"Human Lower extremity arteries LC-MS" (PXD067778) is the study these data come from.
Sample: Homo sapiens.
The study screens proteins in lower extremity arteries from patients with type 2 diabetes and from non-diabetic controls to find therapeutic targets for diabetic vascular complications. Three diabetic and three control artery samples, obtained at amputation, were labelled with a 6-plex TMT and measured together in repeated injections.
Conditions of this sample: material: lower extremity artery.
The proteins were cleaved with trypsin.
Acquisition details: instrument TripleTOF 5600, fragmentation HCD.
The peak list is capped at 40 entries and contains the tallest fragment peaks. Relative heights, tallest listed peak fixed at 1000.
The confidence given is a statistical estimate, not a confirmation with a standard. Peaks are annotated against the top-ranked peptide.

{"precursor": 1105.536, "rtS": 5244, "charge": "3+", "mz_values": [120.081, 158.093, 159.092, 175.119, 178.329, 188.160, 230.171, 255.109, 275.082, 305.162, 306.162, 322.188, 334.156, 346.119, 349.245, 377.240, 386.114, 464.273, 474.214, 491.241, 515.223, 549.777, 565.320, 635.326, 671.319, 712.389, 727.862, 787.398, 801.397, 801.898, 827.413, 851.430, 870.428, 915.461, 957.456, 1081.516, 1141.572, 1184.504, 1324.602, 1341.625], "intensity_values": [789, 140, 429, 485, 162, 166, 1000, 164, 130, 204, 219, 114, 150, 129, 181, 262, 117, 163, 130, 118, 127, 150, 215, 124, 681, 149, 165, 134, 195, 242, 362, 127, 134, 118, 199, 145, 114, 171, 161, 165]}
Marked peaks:
y1 +R: 175.119
y2 +F: 322.188
y7: 870.428
y8 +S: 957.456
y10 +AL: 1141.572
b1 +(+229.16)-F: 377.240
b2 +S: 464.273
b3 +T: 565.320
b4 +F: 712.389
b5 +D: 827.413
b7^2+ +RD: 549.777
b9 +QD: 1341.625
b9^2+: 671.319
b10^2+ +L: 727.862
b11^2+ +F: 801.397
y1-NH3: 158.093
y2-NH3: 305.162
y3-NH3: 491.241
b7-NH3: 1081.516
b9-NH3: 1324.602
a1: 349.245
int NC(+57.02): 275.082
int FW-CO: 306.162
int FW: 334.156
int NC(+57.02)A: 346.119
int DRDQ: 515.223
F immonium: 120.081
W immonium: 159.092
whole tag: 230.171
b11^2+ M+1: 801.898
Proposed sequence: (+229.16)-FSTFDRDQDLFVQNC(+57.02)AALSSGAFWFR
How sure: secure
Mods: a TMT 6/10/11-plex tag on the N-terminus and carbamidomethylation on C15
Elemental formula: C148[13C]4H217N38[15N]O43S
Intensity explained: 85%
Bond coverage: 14 of 25
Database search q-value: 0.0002
Source protein: Microfibril-associated glycoprotein 4 (MFAP4, P55083)
Protein positions: 185-210
Organism: Homo sapiens
Residues the ladder does not order: R6-D7, Q8-D9, V12-A16, A17-L18, S20-W24